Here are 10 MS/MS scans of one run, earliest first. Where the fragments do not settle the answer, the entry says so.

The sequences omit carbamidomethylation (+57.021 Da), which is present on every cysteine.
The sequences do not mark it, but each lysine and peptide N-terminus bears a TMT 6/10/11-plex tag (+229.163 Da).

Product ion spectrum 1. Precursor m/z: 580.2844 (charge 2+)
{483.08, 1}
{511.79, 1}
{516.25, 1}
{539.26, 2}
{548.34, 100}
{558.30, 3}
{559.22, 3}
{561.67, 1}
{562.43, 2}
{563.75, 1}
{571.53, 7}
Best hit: SM[Oxidation]PSSSYR [high]
Labelled peaks:
ion	m/z
parent-H2O++	571.53

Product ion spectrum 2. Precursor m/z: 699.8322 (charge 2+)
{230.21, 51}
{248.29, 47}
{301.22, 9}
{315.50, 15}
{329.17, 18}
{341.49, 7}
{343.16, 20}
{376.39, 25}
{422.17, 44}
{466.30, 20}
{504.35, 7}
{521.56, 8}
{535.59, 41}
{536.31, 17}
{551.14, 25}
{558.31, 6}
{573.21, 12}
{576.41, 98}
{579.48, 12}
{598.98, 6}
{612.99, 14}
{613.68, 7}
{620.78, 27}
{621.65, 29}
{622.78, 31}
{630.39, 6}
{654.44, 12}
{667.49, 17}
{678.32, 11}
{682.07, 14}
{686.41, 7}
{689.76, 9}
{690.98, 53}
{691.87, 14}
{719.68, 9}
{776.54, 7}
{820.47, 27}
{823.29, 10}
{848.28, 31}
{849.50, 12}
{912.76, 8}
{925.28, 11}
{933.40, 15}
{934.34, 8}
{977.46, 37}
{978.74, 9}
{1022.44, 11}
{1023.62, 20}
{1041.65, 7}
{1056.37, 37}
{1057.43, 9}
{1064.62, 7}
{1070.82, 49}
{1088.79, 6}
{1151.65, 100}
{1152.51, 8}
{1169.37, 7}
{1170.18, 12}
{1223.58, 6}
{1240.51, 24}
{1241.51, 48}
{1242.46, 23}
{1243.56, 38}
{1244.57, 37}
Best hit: LMSSAEESCR [very high]
Labelled peaks:
ion	m/z
b1	343.16
y6++	376.39
y3	422.17
y4	551.14
b4-H2O	630.39
parent-H2O++	690.98
b6	848.28
y8	925.28
b7	977.46
y9	1056.37
y9 iso1	1057.43
b8	1064.62

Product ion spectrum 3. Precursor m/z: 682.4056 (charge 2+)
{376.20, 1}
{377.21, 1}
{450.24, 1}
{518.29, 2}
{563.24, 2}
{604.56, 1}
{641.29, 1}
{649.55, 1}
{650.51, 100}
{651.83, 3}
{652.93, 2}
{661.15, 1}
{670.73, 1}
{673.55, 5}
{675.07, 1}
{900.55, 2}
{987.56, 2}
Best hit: M[Oxidation]SPATIAAK [high]
Labelled peaks:
ion	m/z
y1	376.20
b1	377.21
y3	518.29
parent-H2O++	673.55
y7	900.55

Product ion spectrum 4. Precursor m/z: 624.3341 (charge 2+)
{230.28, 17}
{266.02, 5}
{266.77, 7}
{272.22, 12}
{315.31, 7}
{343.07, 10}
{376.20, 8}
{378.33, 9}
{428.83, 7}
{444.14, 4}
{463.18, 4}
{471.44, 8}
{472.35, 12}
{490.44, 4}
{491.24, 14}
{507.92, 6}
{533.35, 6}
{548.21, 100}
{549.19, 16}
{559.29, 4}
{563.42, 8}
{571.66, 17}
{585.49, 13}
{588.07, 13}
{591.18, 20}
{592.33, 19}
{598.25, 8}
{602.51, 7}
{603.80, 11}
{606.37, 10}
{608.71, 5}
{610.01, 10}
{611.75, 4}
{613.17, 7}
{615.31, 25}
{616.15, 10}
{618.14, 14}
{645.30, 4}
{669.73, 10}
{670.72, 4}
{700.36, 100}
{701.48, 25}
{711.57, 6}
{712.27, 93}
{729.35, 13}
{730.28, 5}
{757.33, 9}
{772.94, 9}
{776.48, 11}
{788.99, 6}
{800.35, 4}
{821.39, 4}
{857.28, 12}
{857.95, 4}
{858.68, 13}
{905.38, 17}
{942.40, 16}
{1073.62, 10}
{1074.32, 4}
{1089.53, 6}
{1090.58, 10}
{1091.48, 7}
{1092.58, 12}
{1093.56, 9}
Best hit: LELDGGQMR [very high]
Labelled peaks:
ion	m/z
a1	315.31
b1	343.07
b2	472.35
y4	491.24
y5	548.21
y5 iso1	549.19
b3	585.49
parent-H2O++	615.31
y6-H2O	645.30
b4	700.36
b4 iso1	701.48
b5	757.33
y7	776.48
y8	905.38
b7	942.40
b8	1073.62

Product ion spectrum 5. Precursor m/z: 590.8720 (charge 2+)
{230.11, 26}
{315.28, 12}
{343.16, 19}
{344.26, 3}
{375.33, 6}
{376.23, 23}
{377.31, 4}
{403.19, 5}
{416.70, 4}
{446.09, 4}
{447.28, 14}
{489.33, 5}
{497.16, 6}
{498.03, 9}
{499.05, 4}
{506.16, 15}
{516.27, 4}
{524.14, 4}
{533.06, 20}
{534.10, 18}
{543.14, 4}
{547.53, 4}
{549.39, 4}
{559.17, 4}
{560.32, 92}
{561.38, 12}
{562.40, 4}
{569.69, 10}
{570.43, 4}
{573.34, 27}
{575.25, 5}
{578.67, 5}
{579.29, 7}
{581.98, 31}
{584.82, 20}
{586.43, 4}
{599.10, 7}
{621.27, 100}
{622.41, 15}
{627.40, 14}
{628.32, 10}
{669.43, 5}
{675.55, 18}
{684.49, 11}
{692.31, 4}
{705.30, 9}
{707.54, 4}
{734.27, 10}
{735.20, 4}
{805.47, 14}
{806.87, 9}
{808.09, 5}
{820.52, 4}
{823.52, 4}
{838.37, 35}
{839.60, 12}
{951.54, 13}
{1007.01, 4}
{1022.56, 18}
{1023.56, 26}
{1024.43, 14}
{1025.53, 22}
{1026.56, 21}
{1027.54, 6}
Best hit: IHAALASLR [very high]
Labelled peaks:
ion	m/z
a1	315.28
b1	343.16
y3	375.33
y4	446.09
b7++	447.28
y5	559.17
parent-H2O++	581.98
y8-H2O	820.52
y8	838.37

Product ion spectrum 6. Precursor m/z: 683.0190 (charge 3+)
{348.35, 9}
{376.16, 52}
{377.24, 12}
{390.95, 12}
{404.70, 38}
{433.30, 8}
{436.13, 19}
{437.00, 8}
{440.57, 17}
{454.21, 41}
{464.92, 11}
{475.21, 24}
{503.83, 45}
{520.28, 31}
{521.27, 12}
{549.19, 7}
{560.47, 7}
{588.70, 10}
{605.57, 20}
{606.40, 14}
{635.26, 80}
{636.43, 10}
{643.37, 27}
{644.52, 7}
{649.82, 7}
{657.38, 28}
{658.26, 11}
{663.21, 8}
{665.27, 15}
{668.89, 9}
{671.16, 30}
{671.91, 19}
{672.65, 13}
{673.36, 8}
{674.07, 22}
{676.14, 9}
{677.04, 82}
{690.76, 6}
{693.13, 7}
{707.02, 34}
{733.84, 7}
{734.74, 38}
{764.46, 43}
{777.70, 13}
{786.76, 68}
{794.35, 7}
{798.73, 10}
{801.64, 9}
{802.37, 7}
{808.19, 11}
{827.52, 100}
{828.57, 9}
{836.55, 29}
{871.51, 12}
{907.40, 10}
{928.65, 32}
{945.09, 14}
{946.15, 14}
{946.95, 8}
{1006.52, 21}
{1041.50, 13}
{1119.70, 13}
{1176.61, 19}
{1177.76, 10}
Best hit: ETSCSFSSLENTVK [high]
Labelled peaks:
ion	m/z
y1	376.16
y1 iso1	377.24
y2	475.21
b8-H2O++	549.19
y10++	671.16
y4-NH3	673.36
parent-H2O+++	677.04
b4	707.02
b12++	786.76
y5-NH3	802.37
b13-H2O++	827.52
b13++ or y13-NH3++	836.55

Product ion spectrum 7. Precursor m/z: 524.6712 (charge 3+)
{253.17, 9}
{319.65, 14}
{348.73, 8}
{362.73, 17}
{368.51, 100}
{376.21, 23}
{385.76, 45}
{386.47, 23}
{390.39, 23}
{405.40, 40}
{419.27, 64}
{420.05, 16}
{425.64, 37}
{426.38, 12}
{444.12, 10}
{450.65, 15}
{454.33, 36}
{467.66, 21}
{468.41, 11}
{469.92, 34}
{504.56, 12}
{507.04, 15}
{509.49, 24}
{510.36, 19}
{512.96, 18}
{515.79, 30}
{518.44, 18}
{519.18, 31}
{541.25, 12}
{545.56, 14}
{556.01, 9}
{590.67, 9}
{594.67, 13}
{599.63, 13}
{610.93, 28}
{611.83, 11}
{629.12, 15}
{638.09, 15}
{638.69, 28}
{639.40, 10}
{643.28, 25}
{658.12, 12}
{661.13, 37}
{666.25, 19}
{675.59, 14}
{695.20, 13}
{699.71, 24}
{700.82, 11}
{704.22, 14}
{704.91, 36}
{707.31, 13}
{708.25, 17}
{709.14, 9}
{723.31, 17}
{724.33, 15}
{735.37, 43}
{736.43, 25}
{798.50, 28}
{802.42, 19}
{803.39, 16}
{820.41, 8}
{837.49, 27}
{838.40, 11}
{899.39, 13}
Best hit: RPGALLPPGPVLR [high]
Labelled peaks:
ion	m/z
y6++	319.65
b5++	362.73
y7++	368.51
b6++	419.27
b7++	467.66
y5	541.25
y11++	545.56
b12++	699.71
y7	735.37
y7 iso1	736.43
b6	837.49
b6 iso1	838.40

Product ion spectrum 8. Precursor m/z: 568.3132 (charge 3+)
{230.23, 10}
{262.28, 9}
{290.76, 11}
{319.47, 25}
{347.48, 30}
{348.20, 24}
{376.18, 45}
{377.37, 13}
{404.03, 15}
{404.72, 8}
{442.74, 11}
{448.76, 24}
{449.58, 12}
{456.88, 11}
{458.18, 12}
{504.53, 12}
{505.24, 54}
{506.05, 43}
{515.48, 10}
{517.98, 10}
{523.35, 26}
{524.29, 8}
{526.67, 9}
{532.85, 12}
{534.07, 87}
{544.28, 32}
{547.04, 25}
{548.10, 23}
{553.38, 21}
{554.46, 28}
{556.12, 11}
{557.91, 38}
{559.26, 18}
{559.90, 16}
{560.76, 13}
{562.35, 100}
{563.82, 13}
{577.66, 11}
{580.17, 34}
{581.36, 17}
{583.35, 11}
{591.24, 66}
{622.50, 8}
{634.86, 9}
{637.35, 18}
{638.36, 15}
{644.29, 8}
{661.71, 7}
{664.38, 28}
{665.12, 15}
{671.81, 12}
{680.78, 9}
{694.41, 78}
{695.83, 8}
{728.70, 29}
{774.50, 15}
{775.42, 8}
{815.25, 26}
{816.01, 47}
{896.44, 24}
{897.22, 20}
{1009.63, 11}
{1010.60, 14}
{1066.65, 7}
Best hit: ATMSYLLGGGM[Oxidation]K [very high]
Labelled peaks:
ion	m/z
y2++	262.28
y3++	290.76
y1	376.18
y1 iso1	377.37
b6++	448.76
y2	523.35
y2 iso1	524.29
b8++	534.07
b9-H2O++	553.38
y3	580.17
y3 iso1	581.36
b10++	591.24
y4	637.35
b11++	664.38
y5	694.41
b6	896.44
b7	1009.63
b8	1066.65

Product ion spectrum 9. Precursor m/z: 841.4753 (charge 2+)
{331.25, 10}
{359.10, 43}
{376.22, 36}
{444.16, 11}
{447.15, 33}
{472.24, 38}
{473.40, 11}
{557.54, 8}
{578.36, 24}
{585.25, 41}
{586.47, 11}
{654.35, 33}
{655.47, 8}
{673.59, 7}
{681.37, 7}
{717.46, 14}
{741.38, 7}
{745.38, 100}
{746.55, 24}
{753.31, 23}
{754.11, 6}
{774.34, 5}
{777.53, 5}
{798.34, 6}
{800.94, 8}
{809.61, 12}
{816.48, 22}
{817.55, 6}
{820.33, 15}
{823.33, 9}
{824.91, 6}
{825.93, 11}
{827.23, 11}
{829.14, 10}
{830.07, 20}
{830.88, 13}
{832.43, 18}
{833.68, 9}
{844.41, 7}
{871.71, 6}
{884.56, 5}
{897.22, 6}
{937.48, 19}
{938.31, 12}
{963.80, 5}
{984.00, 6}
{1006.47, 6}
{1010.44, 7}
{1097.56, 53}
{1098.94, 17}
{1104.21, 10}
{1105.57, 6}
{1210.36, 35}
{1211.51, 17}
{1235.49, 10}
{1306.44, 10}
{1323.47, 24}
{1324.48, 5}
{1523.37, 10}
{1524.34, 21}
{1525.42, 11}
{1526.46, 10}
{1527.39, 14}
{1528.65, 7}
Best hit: EIICVPYMAK [low] / ELICVPYMAK [low]
I/L variants: identical fragment masses.
Labelled peaks for the leading candidate:
ion	m/z
a1	331.25
b1	359.10
y1	376.22
a2	444.16
y2	447.15
b2	472.24
b2 iso1	473.40
a3	557.54
y3	578.36
b3	585.25
a4	717.46
y4	741.38
b4	745.38
b4 iso1	746.55
parent-H2O++	832.43
b5	844.41
y6	937.48
y6 iso1	938.31
y7	1097.56
y8	1210.36
y8 iso1	1211.51
b8	1235.49
b9	1306.44
y9	1323.47
y9 iso1	1324.48

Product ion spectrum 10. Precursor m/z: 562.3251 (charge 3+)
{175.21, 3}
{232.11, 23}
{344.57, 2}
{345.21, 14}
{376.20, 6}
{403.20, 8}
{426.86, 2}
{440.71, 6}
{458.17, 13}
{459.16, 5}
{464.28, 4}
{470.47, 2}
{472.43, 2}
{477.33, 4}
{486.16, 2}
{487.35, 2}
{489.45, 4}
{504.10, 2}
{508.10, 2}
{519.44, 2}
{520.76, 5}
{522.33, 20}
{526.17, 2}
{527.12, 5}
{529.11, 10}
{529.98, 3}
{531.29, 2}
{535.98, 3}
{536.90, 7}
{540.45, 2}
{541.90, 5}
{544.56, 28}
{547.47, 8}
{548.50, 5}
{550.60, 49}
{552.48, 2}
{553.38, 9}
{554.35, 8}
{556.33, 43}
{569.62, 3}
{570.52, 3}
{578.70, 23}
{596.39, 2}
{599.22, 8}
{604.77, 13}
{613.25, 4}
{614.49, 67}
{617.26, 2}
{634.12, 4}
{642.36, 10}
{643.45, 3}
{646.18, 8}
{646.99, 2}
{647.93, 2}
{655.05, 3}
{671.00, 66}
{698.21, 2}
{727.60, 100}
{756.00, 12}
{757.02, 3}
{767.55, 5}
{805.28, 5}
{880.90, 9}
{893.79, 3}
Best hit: GGPGDPGLYLALLGR [very high]
Labelled peaks:
ion	m/z
y1	175.21
y2	232.11
y3	345.21
y7++	403.20
y4	458.17
y4 iso1	459.16
b9++	522.33
y5	529.11
y5 iso1	529.98
y10++	536.90
parent-H2O+++	556.33
b10++	578.70
b5	613.25
b11++	614.49
y6	642.36
y6 iso1	643.45
b12++	671.00
b13++	727.60
b14++	756.00

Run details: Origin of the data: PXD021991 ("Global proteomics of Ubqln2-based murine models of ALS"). Organisms in this study: Homo sapiens and Mus musculus. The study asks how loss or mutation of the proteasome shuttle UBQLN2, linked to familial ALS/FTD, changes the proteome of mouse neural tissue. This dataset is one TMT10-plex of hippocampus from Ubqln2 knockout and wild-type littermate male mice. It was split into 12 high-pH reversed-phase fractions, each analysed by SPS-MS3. The peptides come from proteins digested with trypsin. Fragmentation mode: CID. Fragment masses are of low resolution, good to about 0.5 m/z.